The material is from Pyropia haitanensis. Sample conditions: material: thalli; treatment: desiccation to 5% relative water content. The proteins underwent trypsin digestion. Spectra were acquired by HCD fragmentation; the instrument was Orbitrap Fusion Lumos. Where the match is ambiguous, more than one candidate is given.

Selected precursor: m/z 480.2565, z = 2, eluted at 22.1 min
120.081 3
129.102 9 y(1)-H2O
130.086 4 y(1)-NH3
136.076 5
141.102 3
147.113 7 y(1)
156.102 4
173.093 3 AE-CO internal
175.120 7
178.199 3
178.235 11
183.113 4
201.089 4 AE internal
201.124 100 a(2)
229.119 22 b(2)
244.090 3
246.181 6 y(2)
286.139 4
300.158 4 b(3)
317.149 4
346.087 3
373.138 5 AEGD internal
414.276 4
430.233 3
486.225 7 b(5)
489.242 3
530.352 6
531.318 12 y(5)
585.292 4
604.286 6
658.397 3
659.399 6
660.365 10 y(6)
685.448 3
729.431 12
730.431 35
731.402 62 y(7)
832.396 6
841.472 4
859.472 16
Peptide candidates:
1) DIAEGDLVK - 99%
Modified residues: none | Formula: C41H70N10O16 | Calculated monoisotopic mass: 958.4971 Da | Residues whose order the peaks leave open: D1-I2, D6-L7